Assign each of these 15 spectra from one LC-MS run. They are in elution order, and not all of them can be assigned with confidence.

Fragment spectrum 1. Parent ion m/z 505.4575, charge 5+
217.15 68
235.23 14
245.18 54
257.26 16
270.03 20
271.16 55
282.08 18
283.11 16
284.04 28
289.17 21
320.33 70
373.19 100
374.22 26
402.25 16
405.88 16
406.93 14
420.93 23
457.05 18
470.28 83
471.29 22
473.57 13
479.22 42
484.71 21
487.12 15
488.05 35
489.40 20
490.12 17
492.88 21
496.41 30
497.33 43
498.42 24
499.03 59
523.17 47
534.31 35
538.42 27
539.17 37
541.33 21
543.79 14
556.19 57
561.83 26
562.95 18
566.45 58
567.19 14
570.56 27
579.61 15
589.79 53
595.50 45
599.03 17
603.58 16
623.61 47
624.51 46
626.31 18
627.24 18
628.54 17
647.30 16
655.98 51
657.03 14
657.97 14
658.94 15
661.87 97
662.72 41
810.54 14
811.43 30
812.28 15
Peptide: MIQPADTTVIHLSTVHHTHDNR (confidence 0.99)
Mods: none
Share of listed intensity explained: 33%
Bonds covered: 8 of 21
Species: Cutibacterium granulosum
Neutral mass: 2522.251 Da
Peaks accounted for: a2 = 217.15, b2 = 245.18, y2 = 289.17, b3 = 373.19, b3 13C = 374.22, b4 = 470.28, b4 13C = 471.29, y4 or b5 = 541.33, y14³⁺ = 556.19, y15³⁺ = 589.79, y16³⁺ = 623.61, y11²⁺ = 658.94, y17³⁺ or b18³⁺ = 661.87

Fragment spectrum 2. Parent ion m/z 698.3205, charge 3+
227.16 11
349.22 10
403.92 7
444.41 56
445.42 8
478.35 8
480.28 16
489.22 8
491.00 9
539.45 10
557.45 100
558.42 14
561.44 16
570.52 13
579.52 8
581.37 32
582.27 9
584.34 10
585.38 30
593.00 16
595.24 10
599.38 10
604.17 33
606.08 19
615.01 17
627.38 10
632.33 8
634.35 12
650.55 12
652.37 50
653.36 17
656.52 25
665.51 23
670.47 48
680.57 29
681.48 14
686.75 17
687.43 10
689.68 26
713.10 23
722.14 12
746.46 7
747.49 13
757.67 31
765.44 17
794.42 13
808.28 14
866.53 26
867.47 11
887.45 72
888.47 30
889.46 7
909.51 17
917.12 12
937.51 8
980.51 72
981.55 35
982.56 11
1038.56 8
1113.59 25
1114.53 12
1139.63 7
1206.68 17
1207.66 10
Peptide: VHELDTVDAPEPDADQGER (confidence 0.99)
Mods: none
Share of listed intensity explained: 48%
Bonds covered: 8 of 18
Species: Cutibacterium granulosum
Neutral mass: 2091.940 Da
Peaks accounted for: y8²⁺ = 444.41, y4 = 489.22, b9²⁺ = 491.00, b10²⁺ = 539.45, y10²⁺ = 557.45, y11²⁺ = 593.00, b11²⁺ or y5 = 604.17, y12²⁺ = 650.55, b12²⁺ = 652.37, y18³⁺ = 665.51, b7 = 794.42, y8 = 887.45, y8 13C = 888.47, b8 = 909.51, b9 = 980.51, b9 13C = 981.55, y10 = 1113.59, y10 13C = 1114.53, b11 = 1206.68, b11 13C = 1207.66

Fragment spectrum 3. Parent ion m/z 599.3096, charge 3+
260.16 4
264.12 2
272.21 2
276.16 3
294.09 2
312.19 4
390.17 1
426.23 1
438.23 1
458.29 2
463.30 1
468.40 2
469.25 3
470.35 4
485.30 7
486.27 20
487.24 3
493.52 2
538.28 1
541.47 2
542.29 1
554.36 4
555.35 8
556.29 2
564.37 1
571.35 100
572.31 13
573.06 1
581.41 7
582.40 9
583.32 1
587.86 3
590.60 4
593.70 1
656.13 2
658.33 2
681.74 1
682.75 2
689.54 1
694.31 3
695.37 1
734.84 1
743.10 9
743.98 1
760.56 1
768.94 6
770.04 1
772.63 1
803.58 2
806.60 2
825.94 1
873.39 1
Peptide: SSHPFFVATQAHPELK (confidence 0.90)
Mods: none
Share of listed intensity explained: 19%
Bonds covered: 4 of 15
Species: Cutibacterium granulosum
Neutral mass: 1794.907 Da
Peaks accounted for: y2 = 260.16, b3-H2O = 294.09, y4-NH3 = 469.25, y4 = 486.27, y4 13C = 487.24, y14³⁺ = 541.47, b12²⁺ = 656.13, y13²⁺ = 743.10, b14²⁺ = 768.94

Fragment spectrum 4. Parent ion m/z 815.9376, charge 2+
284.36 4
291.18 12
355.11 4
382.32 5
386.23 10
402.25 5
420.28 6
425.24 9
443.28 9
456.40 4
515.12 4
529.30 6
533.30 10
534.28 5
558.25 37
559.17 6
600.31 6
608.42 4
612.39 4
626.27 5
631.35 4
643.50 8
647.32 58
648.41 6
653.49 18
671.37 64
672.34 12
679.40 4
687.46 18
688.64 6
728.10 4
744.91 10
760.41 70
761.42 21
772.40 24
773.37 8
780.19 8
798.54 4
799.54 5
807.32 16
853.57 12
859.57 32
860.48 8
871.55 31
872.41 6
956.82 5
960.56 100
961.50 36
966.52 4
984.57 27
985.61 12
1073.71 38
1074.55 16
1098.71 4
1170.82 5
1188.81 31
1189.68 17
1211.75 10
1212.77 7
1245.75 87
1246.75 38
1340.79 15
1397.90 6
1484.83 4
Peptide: AADKGDITVINLEGSK (confidence 0.99)
Mods: none
Share of listed intensity explained: 90%
Bonds covered: 14 of 15
Species: Cutibacterium granulosum
Neutral mass: 1629.861 Da
Peaks accounted for: y3 = 291.18, b4 = 386.23, y4-H2O = 402.25, y4 = 420.28, b5-H2O = 425.24, b5 = 443.28, y5 = 533.30, b6 = 558.25, b6 13C = 559.17, a7 = 643.50, y6 = 647.32, y6 13C = 648.41, b7-H2O = 653.49, b7 = 671.37, b7 13C = 672.34, y13²⁺ = 687.46, y14²⁺ = 744.91, y7 = 760.41, y7 13C = 761.42, b8 = 772.40, b8 13C = 773.37, b9-H2O = 853.57, y8 = 859.57, y8 13C = 860.48, b9 = 871.55, b9 13C = 872.41, y9 = 960.56, y9 13C = 961.50, b10-H2O = 966.52, b10 = 984.57, b10 13C = 985.61, y10 = 1073.71, y10 13C = 1074.55, b11 = 1098.71, y11-H2O = 1170.82, y11 = 1188.81, y11 13C = 1189.68, b12 = 1211.75, b12 13C = 1212.77, y12 = 1245.75, y12 13C = 1246.75, b13 = 1340.79, b14 = 1397.90, b15 = 1484.83

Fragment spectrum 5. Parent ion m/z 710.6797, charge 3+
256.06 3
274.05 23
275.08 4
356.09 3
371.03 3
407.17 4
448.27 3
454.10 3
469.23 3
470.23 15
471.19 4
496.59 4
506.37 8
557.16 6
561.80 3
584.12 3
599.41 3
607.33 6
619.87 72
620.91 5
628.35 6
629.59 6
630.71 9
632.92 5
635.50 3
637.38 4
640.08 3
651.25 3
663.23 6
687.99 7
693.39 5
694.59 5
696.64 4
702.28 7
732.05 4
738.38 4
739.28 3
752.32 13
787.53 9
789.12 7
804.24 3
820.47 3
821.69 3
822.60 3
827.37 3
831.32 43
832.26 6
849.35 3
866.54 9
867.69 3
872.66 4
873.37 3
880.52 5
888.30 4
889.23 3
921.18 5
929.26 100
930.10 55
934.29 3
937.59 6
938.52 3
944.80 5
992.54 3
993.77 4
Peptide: SGEPVSAEDLHAAGAMTVIM(+15.99)K (confidence 0.98)
Mods: oxidation on M20
Share of listed intensity explained: 60%
Bonds covered: 11 of 20
Species: Cutibacterium granulosum
Neutral mass: 2129.017 Da
Peaks accounted for: b3 = 274.05, y3 = 407.17, b5 = 470.23, b5 13C = 471.19, y4 = 506.37, b6 = 557.16, y5 = 607.33, y18³⁺ = 619.87, b7 = 628.35, y6 = 738.38, y14²⁺ = 752.32, y15²⁺ = 787.53, y16²⁺ = 831.32, y8 = 866.54, y8 13C = 867.69, y17²⁺ = 880.52, y18²⁺ = 929.26, y9 = 937.59, y9 13C = 938.52

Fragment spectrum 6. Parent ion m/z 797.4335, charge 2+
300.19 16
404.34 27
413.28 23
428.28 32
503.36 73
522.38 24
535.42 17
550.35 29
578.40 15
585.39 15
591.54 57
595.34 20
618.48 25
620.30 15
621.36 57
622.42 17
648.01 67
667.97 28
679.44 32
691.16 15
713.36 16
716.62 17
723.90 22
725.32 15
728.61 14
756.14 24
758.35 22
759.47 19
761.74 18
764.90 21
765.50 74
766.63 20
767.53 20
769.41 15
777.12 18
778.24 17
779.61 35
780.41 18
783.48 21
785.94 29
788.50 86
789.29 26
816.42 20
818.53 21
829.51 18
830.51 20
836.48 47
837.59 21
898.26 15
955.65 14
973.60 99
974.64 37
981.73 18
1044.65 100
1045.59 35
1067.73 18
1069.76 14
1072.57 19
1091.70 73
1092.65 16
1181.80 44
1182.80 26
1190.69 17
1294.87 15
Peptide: WLIHAHAFDVSGIK (confidence 0.99)
Mods: none
Share of listed intensity explained: 65%
Bonds covered: 10 of 13
Species: Cutibacterium granulosum
Neutral mass: 1592.852 Da
Peaks accounted for: b2 = 300.19, y4 = 404.34, b3 = 413.28, y5 = 503.36, a4 = 522.38, b4 = 550.35, y11²⁺ = 591.54, y6 = 618.48, b5 = 621.36, b5 13C = 622.42, y12²⁺ = 648.01, b12²⁺ = 667.97, b6 = 758.35, y7 = 765.50, y7 13C = 766.63, prec-H2O²⁺ = 788.50, y8-H2O = 818.53, b7 = 829.51, y8 = 836.48, y8 13C = 837.59, y9 = 973.60, y9 13C = 974.64, y10 = 1044.65, y10 13C = 1045.59, b9 = 1091.70, b9 13C = 1092.65, y11 = 1181.80, y11 13C = 1182.80, b10 = 1190.69, y12 = 1294.87

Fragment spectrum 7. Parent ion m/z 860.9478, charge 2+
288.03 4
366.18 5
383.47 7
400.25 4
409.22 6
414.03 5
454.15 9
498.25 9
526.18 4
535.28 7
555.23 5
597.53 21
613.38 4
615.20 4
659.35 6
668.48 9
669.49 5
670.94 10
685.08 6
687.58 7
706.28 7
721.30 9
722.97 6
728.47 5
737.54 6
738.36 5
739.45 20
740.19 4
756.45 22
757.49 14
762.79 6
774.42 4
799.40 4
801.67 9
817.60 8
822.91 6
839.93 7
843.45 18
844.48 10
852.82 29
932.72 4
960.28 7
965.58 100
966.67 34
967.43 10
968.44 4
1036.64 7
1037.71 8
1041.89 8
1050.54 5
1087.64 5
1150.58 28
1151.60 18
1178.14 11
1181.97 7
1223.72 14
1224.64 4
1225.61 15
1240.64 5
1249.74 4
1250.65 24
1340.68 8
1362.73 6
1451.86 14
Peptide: TGLSIVNAPGTIDSGYR (confidence 0.90)
Mods: none
Share of listed intensity explained: 50%
Bonds covered: 6 of 16
Species: Cutibacterium granulosum
Neutral mass: 1719.881 Da
Peaks accounted for: b5-H2O = 454.15, y5 = 597.53, b7-NH3 = 668.48, b7-NH3 13C = 669.49, a8 = 728.47, b8-NH3 = 739.45, b8 = 756.45, b8 13C = 757.49, y16-H2O²⁺ = 801.67, prec-NH3²⁺ = 852.82, y9 = 965.58, y9 13C = 966.67, y10 = 1036.64, y11 = 1150.58, y11 13C = 1151.60, y12 = 1249.74, y13 = 1362.73

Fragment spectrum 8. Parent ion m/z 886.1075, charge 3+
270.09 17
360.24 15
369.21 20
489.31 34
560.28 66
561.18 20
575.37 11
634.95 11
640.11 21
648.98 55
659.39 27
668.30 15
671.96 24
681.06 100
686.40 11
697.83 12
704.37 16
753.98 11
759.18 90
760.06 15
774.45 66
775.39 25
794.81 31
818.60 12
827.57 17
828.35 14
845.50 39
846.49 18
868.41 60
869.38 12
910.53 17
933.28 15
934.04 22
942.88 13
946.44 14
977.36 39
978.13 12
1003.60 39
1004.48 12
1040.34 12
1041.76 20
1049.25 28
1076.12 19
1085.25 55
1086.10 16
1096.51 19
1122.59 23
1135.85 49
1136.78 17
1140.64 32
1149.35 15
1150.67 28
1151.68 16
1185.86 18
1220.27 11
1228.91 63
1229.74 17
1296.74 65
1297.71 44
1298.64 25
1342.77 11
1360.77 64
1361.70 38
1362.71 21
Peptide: SLSVTSESMFARPIFGTADVAEQGR (confidence 0.99)
Mods: none
Share of listed intensity explained: 83%
Bonds covered: 19 of 24
Neutral mass: 2655.301 Da
Peaks accounted for: y3 = 360.24, b4-H2O = 369.21, y4 = 489.31, y5 = 560.28, y5 13C = 561.18, b6 = 575.37, b12-H2O²⁺ = 640.11, b12²⁺ = 648.98, y6 = 659.39, y13-H2O²⁺ = 671.96, y13²⁺ = 681.06, b7-H2O = 686.40, b13²⁺ = 697.83, b7 = 704.37, b14²⁺ = 753.98, y14²⁺ = 759.18, y7 = 774.45, y7 13C = 775.39, y15²⁺ = 794.81, b15-H2O²⁺ = 818.60, b15²⁺ or y8-H2O = 827.57, y8 = 845.50, y8 13C = 846.49, y16²⁺ = 868.41, b18-H2O²⁺ or y17²⁺ = 933.28, y9 = 946.44, y18²⁺ = 977.36, y10 = 1003.60, y10 13C = 1004.48, b20-H2O²⁺ = 1040.34, y19²⁺ = 1041.76, b20²⁺ = 1049.25, y20²⁺ = 1085.25, b11-H2O = 1122.59, y21²⁺ = 1135.85, b11 = 1140.64, b22²⁺ = 1149.35, y11 = 1150.67, y11 13C = 1151.68, y23²⁺ = 1228.91, b12 = 1296.74, b12 13C = 1297.71, y13-H2O = 1342.77, y13 = 1360.77, y13 13C = 1361.70

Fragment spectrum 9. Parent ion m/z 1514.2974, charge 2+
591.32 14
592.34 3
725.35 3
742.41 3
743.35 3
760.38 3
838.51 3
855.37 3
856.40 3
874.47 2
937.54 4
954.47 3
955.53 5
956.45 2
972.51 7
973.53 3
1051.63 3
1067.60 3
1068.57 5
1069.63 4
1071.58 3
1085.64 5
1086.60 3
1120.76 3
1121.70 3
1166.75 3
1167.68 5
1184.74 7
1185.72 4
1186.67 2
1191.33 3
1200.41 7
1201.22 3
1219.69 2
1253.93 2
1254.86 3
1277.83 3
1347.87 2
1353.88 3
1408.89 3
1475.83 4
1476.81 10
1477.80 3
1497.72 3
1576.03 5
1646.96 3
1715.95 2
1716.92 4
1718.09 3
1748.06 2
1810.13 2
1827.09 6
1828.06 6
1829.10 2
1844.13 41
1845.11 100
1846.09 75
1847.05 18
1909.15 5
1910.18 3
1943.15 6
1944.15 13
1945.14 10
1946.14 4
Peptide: LVSGSADENVLVPTAVGAARPTAFIPESMK (confidence 0.60) / other (confidence 0.40)
Neutral mass: 3026.580 Da
Peaks accounted for: y5 = 591.32, y5 13C = 592.34, b8-NH3 = 742.41, b9-NH3 = 856.40, b10-H2O = 954.47, b10-NH3 = 955.53, b10-NH3 13C = 956.45, b10 = 972.51, b10 13C = 973.53, b11-H2O = 1067.60, b11-NH3 = 1068.57, b11-NH3 13C = 1069.63, b11 = 1085.64, b11 13C = 1086.60, y10 = 1120.76, b12-H2O = 1166.75, b12-NH3 = 1167.68, b12 = 1184.74, b12 13C = 1185.72, y12 = 1347.87, y14 = 1475.83, y18-NH3 = 1827.09, y18-NH3 13C = 1828.06, y18 = 1844.13, y19 = 1943.15

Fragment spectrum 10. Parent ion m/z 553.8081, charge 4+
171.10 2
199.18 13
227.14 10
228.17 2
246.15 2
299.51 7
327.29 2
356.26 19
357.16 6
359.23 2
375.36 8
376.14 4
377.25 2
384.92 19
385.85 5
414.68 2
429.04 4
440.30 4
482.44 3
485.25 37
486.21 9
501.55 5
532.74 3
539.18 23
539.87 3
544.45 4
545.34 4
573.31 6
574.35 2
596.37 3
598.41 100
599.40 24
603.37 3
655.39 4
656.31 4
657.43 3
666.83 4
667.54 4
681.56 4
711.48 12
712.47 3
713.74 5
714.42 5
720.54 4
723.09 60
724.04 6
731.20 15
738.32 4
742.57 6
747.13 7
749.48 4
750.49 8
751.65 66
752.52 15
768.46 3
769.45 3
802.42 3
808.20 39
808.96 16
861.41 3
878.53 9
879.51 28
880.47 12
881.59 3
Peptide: KGADLLLGPTHEEMFTLLVK (confidence 0.90)
Mods: none
Share of listed intensity explained: 63%
Bonds covered: 9 of 19
Species: Cutibacterium granulosum
Neutral mass: 2211.203 Da
Peaks accounted for: y2 = 246.15, b7²⁺ = 356.26, y3 = 359.23, b8²⁺ = 384.92, b5 = 485.25, b5 13C = 486.21, y14³⁺ = 539.18, y5 = 573.31, y5 13C = 574.35, b6 = 598.41, b6 13C = 599.40, b13²⁺ = 681.56, b7 = 711.48, b7 13C = 712.47, y6 = 720.54, y12²⁺ = 723.09, b8-H2O = 750.49, y13²⁺ = 751.65, b8 = 768.46, y14²⁺ = 808.20

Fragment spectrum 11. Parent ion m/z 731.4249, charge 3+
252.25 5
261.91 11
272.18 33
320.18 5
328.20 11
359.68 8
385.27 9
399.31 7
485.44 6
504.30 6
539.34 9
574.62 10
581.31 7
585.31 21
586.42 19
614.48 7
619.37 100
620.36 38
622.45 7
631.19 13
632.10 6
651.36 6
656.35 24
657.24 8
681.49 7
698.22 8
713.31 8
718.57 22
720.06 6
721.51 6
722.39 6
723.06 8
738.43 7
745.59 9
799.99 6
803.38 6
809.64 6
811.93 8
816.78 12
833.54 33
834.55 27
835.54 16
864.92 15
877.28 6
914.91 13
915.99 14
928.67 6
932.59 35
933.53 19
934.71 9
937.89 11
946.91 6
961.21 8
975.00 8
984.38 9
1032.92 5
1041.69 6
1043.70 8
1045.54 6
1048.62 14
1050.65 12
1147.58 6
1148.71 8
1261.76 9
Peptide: LIHTGQALVDVLVDVPHLPR (confidence 0.99)
Mods: none
Share of listed intensity explained: 50%
Bonds covered: 12 of 19
Species: Cutibacterium granulosum
Neutral mass: 2191.253 Da
Peaks accounted for: b5²⁺ or y4²⁺ = 261.91, y2 = 272.18, y6²⁺ = 359.68, y3 = 385.27, b11²⁺ = 574.62, y5 = 619.37, y5 13C = 620.36, b12²⁺ = 631.19, y18³⁺ = 656.35, y6 = 718.57, b7 = 721.51, y7 = 833.54, y16²⁺ = 864.92, y17²⁺ = 914.91, y8 = 932.59, b18²⁺ = 961.21, y9 = 1045.54, b10 = 1048.62, b11 = 1147.58

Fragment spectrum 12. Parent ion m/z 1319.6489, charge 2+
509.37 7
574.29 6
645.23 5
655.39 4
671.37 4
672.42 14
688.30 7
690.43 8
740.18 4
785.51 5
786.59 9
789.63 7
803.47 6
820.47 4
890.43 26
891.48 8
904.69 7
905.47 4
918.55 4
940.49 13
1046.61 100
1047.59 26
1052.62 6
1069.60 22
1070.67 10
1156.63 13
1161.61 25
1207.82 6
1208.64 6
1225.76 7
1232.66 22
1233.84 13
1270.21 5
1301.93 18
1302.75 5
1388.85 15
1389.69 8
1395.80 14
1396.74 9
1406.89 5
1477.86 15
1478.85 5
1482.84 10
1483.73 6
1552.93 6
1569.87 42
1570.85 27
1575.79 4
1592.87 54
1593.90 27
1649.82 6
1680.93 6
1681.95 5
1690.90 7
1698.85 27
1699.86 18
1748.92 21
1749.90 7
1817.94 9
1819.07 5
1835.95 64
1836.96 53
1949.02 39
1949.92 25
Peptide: NVLYTVIHESSYADGVTTNWAAAR (confidence 0.99)
Mods: none
Share of listed intensity explained: 90%
Bonds covered: 13 of 23
Neutral mass: 2637.283 Da
Peaks accounted for: y6-NH3 = 671.37, b6-H2O = 672.42, y6 = 688.30, b6 = 690.43, b7-H2O = 785.51, b7-NH3 = 786.59, y7 = 789.63, b7 = 803.47, y8 = 890.43, y8 13C = 891.48, y17²⁺ = 918.55, b8 = 940.49, y10 = 1046.61, y10 13C = 1047.59, b9-NH3 = 1052.62, b9 = 1069.60, b9 13C = 1070.67, b10 = 1156.63, y11 = 1161.61, b11-H2O = 1225.76, y12 = 1232.66, y12 13C = 1233.84, b12-H2O = 1388.85, y13 = 1395.80, y13 13C = 1396.74, b12 = 1406.89, b13 = 1477.86, b13 13C = 1478.85, y14 = 1482.84, y14 13C = 1483.73, y15 = 1569.87, y15 13C = 1570.85, b14-NH3 = 1575.79, b14 = 1592.87, b14 13C = 1593.90, b15 = 1649.82, y16-H2O = 1680.93, y16-H2O 13C = 1681.95, y16 = 1698.85, y16 13C = 1699.86, b16 = 1748.92, b16 13C = 1749.90, y17-H2O = 1817.94, y17-H2O 13C = 1819.07, y17 = 1835.95, y17 13C = 1836.96, y18 = 1949.02, y18 13C = 1949.92

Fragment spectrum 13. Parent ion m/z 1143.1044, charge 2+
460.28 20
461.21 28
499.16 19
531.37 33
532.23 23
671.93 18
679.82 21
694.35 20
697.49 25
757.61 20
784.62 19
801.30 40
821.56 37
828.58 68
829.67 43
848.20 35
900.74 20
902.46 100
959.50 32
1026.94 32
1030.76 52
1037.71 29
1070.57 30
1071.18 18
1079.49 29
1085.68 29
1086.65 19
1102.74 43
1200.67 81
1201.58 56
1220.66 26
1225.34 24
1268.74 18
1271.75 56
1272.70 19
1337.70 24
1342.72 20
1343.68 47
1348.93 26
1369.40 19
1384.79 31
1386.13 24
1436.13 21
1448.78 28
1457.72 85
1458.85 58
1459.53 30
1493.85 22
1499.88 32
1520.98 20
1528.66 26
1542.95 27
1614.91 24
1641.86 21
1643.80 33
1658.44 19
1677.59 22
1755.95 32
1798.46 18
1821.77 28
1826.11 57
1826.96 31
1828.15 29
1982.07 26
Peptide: IEVSSRDDQAVAADALLAAIEK (confidence 0.99)
Mods: none
Share of listed intensity explained: 44%
Bonds covered: 9 of 21
Neutral mass: 2284.194 Da
Peaks accounted for: y4 = 460.28, y5 = 531.37, b13²⁺ = 671.93, y7 = 757.61, b16²⁺ = 821.56, y8 = 828.58, y8 13C = 829.67, b8 = 902.46, y11 = 1085.68, b11 = 1200.67, b11 13C = 1201.58, b12 = 1271.75, b12 13C = 1272.70, b13 = 1342.72, b14 = 1457.72, b14 13C = 1458.85, b15 = 1528.66, b16 = 1641.86, b18 = 1826.11, b18 13C = 1826.96, a20 = 1982.07

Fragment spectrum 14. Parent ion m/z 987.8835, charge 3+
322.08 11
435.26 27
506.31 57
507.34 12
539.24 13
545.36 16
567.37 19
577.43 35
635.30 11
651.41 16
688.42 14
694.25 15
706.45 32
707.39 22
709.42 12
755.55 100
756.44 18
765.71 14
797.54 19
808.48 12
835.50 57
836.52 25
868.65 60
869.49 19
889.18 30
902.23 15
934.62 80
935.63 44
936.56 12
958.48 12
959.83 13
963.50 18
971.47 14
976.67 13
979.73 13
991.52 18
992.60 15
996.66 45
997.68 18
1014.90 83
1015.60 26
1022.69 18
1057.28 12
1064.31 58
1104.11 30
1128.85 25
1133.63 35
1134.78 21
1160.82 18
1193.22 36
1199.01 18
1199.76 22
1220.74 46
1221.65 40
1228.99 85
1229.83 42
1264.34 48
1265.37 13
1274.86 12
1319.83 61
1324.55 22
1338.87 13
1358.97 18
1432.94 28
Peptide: AILHAAEEVGPAGEALIVSHQLPIWIAR (confidence 0.99)
Mods: none
Share of listed intensity explained: 75%
Bonds covered: 18 of 27
Neutral mass: 2960.629 Da
Peaks accounted for: b4 = 435.26, b5 = 506.31, b5 13C = 507.34, y4 = 545.36, y9²⁺ = 567.37, b6 = 577.43, b7-H2O = 688.42, b7 = 706.45, y6 = 755.55, y6 13C = 756.44, b16²⁺ = 765.71, b8 = 835.50, b8 13C = 836.52, y7 = 868.65, y7 13C = 869.49, y25³⁺ = 889.18, y16²⁺ = 902.23, b9 = 934.62, b9 13C = 935.63, b10 = 991.52, y8 = 996.66, y8 13C = 997.68, y19²⁺ = 1014.90, y20²⁺ = 1064.31, b22²⁺ = 1104.11, y21²⁺ = 1128.85, y9 = 1133.63, y9 13C = 1134.78, y22²⁺ = 1193.22, y10 = 1220.74, y10 13C = 1221.65, y23²⁺ = 1228.99, y24²⁺ = 1264.34, y11 = 1319.83, b26²⁺ = 1358.97, y12 = 1432.94

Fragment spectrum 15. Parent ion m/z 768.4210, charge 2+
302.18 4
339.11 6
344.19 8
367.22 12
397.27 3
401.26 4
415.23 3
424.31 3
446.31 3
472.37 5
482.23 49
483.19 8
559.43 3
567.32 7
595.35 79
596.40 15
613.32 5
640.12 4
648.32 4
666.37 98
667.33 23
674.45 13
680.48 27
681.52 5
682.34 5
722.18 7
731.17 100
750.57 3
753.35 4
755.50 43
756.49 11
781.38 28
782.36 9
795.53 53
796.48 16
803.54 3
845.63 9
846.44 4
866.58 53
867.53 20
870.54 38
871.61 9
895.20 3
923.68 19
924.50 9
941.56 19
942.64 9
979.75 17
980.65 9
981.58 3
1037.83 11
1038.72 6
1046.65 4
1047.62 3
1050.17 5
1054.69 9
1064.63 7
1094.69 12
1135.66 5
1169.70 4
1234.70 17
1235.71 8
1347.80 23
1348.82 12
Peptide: (-17.03)-QAALDLADPSVAVLIG (confidence 0.99)
Mods: cyclisation to pyroglutamate on the N-terminus
Share of listed intensity explained: 56%
Bonds covered: 9 of 15
Neutral mass: 1534.827 Da
Peaks accounted for: y3 = 302.18, b4 = 367.22, y4 = 401.26, y5 = 472.37, b5 = 482.23, b5 13C = 483.19, a6 = 567.32, b6 = 595.35, b6 13C = 596.40, b7-H2O = 648.32, b7 = 666.37, b7 13C = 667.33, a8 = 753.35, y8 = 755.50, y8 13C = 756.49, b8 = 781.38, b8 13C = 782.36, y9 = 870.54, y9 13C = 871.61, y10 = 941.56, y10 13C = 942.64, b11-H2O = 1046.65, y11 = 1054.69, b11 = 1064.63, b12 = 1135.66, y12 = 1169.70, b13 = 1234.70, b13 13C = 1235.71, b14 = 1347.80, b14 13C = 1348.82

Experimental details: In terms of species, the sample is from Cutibacterium granulosum DSM 20700. For digestion, trypsin was used. Fragment spectra were generated by CID and measured on Orbitrap Fusion Lumos. Fragment tolerance: 0.5 m/z.